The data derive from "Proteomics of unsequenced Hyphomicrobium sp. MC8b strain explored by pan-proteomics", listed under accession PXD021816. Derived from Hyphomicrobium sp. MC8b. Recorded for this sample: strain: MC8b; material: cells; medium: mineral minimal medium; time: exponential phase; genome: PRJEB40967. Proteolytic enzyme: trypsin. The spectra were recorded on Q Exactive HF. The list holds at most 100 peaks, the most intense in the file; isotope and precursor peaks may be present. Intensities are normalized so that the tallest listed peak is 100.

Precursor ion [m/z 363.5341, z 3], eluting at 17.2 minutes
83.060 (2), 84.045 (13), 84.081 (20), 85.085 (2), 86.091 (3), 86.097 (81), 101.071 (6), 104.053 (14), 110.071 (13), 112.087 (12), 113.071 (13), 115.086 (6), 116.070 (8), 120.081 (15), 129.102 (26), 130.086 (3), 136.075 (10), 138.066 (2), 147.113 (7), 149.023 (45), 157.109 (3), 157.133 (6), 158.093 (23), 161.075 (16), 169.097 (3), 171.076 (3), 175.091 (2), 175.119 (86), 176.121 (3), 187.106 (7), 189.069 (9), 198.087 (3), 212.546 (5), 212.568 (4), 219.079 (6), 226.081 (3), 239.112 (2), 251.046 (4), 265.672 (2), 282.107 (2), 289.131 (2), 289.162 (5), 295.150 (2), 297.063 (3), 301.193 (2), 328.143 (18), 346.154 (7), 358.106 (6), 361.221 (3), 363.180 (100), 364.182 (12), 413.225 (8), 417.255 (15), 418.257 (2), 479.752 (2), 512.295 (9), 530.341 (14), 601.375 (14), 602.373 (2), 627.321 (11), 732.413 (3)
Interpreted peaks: 175.119 y1 +R | 289.162 y2 +N | 417.255 y3 +K | 530.341 y4 +L | 265.672 y4++ | 601.375 y5 +A | 301.193 y5++ | 732.413 y6 +M | 157.109 y1-H2O | 158.093 y1-NH3 | 84.045 immonium Q-NH3 | 84.081 immonium K-NH3 | 86.097 immonium L/I | 101.071 immonium Q | 104.053 immonium M | 112.087 immonium R-NH3 | 85.085 immonium K-NH3 M+1 | 176.121 y1 M+1 | 418.257 y3 M+1 | 602.373 y5 M+1
Possible sequences: {"IQDMALKNR": "99%"}
PTMs: none | Formula: C45H81N15O14S | Monoisotopic mass: 1087.5808 Da | Mass error: -0.3 ppm | Intensity explained: 44% | Bonds covered: 6 of 8 | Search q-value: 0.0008 | Observed mass: 1087.580 Da | Residues whose order the peaks leave open: I1-D3